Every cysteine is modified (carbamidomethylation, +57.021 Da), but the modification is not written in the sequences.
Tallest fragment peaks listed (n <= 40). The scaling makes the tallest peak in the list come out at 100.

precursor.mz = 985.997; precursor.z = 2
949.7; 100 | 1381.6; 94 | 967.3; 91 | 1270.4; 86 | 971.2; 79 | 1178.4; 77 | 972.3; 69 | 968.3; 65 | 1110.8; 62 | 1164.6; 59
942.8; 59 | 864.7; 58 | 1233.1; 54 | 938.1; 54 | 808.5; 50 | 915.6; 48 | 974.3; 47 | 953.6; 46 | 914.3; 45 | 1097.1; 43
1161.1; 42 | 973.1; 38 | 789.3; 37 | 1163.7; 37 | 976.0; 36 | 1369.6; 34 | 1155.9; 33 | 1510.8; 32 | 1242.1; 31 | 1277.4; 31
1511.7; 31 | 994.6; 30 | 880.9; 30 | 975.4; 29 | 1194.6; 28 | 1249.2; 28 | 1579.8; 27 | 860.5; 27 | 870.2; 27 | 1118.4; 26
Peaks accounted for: 864.7: y8, 1163.7: y11, 1381.6: y13, 1510.8: y14, 1270.4: b11, 1369.6: b12, 1511.7: y14 isotope
Call: M[Oxidation]AELESMGLEYVVVSIGK (90%)
Modifications: oxidation on M1 | Molecular formula: C86H143N19O29S2 | Share of listed intensity explained: 19% | Protein: F-ATPase gamma subunit (KP509_22G059100, A0A8T2S5K9) | Protein positions: 164-181 | Taxon: Ceratopteris richardii | Measured neutral mass: 1969.979 Da

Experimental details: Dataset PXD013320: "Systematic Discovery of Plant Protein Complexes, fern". The sample was obtained from Ceratopteris richardii. Sample details: run type: fraction series; material: frond extract; extract: native extract, size exclusion chromatography. The digest was prepared with trypsin. Data were collected on Orbitrap Fusion. Low-resolution MS/MS; allow 0.5 m/z on fragment masses.